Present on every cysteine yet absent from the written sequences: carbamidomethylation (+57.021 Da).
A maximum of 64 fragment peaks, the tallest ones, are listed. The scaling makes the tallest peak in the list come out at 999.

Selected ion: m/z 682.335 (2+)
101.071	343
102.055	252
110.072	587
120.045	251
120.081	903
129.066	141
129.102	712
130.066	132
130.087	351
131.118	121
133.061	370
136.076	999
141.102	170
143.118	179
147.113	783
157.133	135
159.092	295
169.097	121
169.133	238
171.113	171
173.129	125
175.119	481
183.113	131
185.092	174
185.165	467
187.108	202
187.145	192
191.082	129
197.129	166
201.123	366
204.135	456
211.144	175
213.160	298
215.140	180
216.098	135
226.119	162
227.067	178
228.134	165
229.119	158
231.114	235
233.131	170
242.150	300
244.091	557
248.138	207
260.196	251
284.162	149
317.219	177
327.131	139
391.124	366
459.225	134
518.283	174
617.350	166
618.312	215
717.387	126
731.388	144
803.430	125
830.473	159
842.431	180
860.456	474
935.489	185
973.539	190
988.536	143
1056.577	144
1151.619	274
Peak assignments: y1 +K = 147.113; y2 +L = 260.196; y4 +EE = 518.283; y5 +V = 617.350; y6 +W = 803.430; y7 +G = 860.456; y8 +I = 973.539; b2 +DQ = 244.091; b3 +M(ox) = 391.124; y1-H2O = 129.102; y1-NH3 = 130.087; y7-H2O = 842.431; y9-CH4SO = 1056.577; b2-NH3 = 227.067; b3-CH4SO = 327.131; a2 = 216.098; Imm-Q = 101.071; Imm-E = 102.055; Imm-W = 159.092
Proposed sequence: DQM(ox)IGWVEELK
Match probability: 99%
Could also be: none
Modified residues: oxidation on M3
Chemical formula: C60H94N14O20S
Theoretical neutral mass: 1362.6490 Da
Explained intensity: 34%
Bond coverage: 8 of 10
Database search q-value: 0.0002
Protein's organism: Caenorhabditis elegans
Observed mass: 1362.655 Da
Order not shown by the fragments: D1-Q2

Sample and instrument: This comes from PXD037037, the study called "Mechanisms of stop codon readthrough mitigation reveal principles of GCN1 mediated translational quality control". The study's record names Caenorhabditis elegans and Homo sapiens. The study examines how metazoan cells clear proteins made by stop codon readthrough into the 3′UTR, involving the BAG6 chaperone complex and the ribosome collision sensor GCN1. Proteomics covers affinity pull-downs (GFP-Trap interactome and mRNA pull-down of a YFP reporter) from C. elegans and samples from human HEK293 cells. Protein cleavage by trypsin. Data were collected with HCD fragmentation on Q Exactive HF.